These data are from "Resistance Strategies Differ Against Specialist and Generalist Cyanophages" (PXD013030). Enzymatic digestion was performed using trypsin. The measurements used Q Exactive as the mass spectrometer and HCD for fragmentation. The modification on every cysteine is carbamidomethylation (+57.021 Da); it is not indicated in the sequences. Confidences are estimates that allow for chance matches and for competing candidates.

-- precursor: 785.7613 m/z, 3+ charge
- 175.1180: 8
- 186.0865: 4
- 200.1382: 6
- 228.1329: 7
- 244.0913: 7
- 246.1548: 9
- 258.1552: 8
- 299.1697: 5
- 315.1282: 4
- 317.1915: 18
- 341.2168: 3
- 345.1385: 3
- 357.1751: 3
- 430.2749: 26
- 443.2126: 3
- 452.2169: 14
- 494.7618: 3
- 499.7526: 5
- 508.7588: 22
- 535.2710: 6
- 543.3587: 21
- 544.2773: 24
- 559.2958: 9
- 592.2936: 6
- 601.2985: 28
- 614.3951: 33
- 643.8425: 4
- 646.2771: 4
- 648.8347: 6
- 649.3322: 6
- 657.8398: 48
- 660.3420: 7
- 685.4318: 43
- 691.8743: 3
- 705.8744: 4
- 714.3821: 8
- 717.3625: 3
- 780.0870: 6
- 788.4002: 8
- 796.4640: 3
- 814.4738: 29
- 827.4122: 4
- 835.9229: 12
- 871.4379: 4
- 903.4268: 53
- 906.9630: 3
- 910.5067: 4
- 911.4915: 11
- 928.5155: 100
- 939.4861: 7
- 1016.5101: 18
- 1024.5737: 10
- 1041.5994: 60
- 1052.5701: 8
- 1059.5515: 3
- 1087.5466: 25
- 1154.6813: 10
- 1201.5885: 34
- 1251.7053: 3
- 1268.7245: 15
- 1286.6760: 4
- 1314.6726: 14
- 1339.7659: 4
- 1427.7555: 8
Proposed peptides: {"RTPGFTGADLANLLNEAAILAAR": 0.99}
Elemental formula: C103H171N31O32; Measured neutral mass: 2354.262 Da; Residues whose order the peaks leave open: R1-T2, P3-F5
Annotation: 928.5155: y_9, 1041.5994: y_10, 903.4268: b_9, 657.8398: b_13²⁺, 685.4318: y_7, 1201.5885: b_12, 614.3951: y_6, 814.4738: y_8, 601.2985: b_12²⁺, 430.2749: y_4, 1087.5466: b_11, 544.2773: b_11²⁺, 508.7588: b_10²⁺, 543.3587: y_5, 317.1915: y_3, 1016.5101: b_10, 1268.7245: y_12, 452.2169: b_9²⁺, 1314.6726: b_13, 835.9229: b_16²⁺, 911.4915: y_9-NH3, 1154.6813: y_11, 1024.5737: y_10-NH3, 559.2958: b_5, 246.1548: y_2, 258.1552: b_2, 175.1180: y_1, 1427.7555: b_14, 714.3821: b_14²⁺, 788.4002: b_8, 244.0913: int NE, 228.1329: int NL, 660.3420: b_6, 535.2710: b_11-H2O²⁺, 649.3322: b_13-NH3²⁺, 648.8347: b_13-H2O²⁺, 592.2936: b_12-H2O²⁺, 200.1382: int NL-CO, 780.0870: prec-NH3³⁺, 299.1697: int LAN, 499.7526: b_10-H2O²⁺, 1339.7659: y_13, 186.0865: int AN, 1286.6760: a_13, 910.5067: y_9-H2O, 315.1282: int NEA, 705.8744: b_14-NH3²⁺, 871.4379: b_17²⁺, 827.4122: b_16-NH3²⁺, 717.3625: b_7, 345.1385: int TGAD, 906.9630: b_18²⁺, 1251.7053: y_12-NH3, 357.1751: int LNE, 796.4640: y_8-H2O, 1059.5515: a_11, 341.2168: int NLL, 443.2126: b_9-H2O²⁺